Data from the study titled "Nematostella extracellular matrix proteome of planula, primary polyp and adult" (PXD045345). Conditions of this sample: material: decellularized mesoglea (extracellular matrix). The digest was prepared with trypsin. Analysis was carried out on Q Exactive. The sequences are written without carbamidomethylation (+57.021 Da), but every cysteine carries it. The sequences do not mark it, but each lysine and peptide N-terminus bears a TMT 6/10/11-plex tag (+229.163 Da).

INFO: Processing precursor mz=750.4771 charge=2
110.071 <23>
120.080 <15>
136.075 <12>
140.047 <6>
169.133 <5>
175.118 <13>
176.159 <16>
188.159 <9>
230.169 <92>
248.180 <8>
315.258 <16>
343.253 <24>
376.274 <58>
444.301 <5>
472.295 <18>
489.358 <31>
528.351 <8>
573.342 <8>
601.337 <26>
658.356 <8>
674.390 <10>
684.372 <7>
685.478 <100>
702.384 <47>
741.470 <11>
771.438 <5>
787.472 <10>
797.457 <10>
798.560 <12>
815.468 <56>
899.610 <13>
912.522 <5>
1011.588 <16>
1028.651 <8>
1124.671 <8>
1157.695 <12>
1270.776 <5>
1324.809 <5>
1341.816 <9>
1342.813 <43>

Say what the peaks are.
- y1, 376.274
- y2, 489.358
- y4, 685.478
- y5, 798.560
- y6, 899.610
- y7, 1028.651
- y8, 1157.695
- b1, 343.253
- b2, 472.295
- b3, 601.337
- b4, 702.384
- b5, 815.468
- b6, 912.522
- b7, 1011.588
- b8, 1124.671
- b4-18, 684.372
- b5-18, 797.457
- a1, 315.258
- a2, 444.301
- a3, 573.342
- a4, 674.390
- a5, 787.472
- precursor-18^2, 741.470
- cleaved tag, 230.169

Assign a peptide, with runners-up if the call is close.
LEETLPVIK
Estimated confidence: high, 99%

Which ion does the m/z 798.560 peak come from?
The annotation at m/z 798.560 is y5, which stands for the last 5 residues (LPVIK), charge 1+.

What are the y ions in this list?
y1, y2, y4, y5, y6, y7 and y8.

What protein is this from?
ATPase ASNA1 homolog (v1g161623, A7RQM5), residues 212 to 220.

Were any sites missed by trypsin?
The peptide contains none.